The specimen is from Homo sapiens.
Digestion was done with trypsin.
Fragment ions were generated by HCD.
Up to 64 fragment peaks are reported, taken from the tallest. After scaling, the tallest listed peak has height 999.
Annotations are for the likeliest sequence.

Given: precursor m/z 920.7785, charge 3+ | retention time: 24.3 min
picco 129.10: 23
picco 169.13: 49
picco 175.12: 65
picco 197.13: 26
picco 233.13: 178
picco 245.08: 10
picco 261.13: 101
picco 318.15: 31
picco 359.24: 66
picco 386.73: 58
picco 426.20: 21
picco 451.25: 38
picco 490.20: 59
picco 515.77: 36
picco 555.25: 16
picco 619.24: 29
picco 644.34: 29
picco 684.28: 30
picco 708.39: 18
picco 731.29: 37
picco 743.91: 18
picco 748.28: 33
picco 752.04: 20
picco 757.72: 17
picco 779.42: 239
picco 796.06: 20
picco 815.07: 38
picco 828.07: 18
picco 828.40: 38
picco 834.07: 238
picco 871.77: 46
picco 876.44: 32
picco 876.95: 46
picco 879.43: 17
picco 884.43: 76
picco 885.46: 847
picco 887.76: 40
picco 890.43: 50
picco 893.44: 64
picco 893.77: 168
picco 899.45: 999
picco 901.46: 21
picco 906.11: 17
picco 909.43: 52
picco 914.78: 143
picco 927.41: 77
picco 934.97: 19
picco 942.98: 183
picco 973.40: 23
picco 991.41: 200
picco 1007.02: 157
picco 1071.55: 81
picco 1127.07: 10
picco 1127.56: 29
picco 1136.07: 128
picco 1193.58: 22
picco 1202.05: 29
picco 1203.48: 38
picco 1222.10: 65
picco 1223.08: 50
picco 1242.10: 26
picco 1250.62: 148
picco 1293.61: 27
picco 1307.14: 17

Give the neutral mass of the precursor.
Applying (m/z − 1.00728) × 3 yields 2759.314 Da.

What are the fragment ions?
175.12: y1+; 359.24: y3+; 386.73: y6++; 451.25: y7++; 515.77: y8++; 644.34: y10++; 708.39: y11++; 743.91: y12++; 779.42: y13++; 885.46: y15++; 942.98: y16++; 1007.02: y17++; 1071.55: y18++; 1136.07: y19++; 1193.58: y20++; 1222.10: y21++; 815.07: y21+++; 834.07: y22+++; 1307.14: y23++; 871.77: y23+++; 261.13: b2+; 318.15: b3+; 490.20: b5+; 619.24: b6+; 748.28: b7+; 991.41: b9+; 1203.48: b11+; 1293.61: b23++; 876.95: y15-NH3++; 1127.07: y19-H2O++; 1127.56: y19-NH3++; 1242.10: y22-NH3++; 684.28: b7-CH4SO+; 927.41: b9-CH4SO+; 973.40: b9-H2O+; 233.13: a2+; 899.45: prec-CH4SO+++; 914.78: prec-H2O+++; 245.08: internal DE

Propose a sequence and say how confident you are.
{"M[Oxidation]LGGDEEKDPDAAKKEEERQEALR": "99%"}